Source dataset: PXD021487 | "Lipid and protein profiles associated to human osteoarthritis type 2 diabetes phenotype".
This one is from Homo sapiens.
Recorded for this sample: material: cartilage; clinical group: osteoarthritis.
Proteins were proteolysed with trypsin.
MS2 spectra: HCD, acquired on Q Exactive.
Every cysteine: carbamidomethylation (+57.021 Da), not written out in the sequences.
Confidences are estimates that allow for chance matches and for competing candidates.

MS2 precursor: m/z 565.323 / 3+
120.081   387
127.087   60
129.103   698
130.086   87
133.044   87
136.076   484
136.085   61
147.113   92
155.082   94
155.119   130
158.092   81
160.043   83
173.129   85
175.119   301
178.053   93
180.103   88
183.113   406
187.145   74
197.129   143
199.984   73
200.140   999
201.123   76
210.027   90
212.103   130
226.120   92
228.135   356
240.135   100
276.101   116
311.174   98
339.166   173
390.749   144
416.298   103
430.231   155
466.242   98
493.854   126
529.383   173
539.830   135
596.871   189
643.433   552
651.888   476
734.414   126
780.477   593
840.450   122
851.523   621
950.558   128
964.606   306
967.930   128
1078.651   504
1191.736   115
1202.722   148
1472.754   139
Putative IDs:
#1 NLM[Oxidation]QLNLAHNILRK (99%)
Taxon: Homo sapiens | Observed mass: 1692.947 Da | Order not fixed by the main ion series: N1-L2, M3-Q4, H9-N10, L12-R13
Annotation:
129.103 → y1-H2O
130.086 → y1-NH3
147.113 → y1
200.140 → a2
228.135 → b2
276.101 → int M[Oxidation]Q
311.174 → b3-CH4SO
390.749 → y6^2+
416.298 → y3
529.383 → y4
539.830 → y9^2+
651.888 → y11-NH3^2+
851.523 → y7
964.606 → y8
1078.651 → y9
1191.736 → y10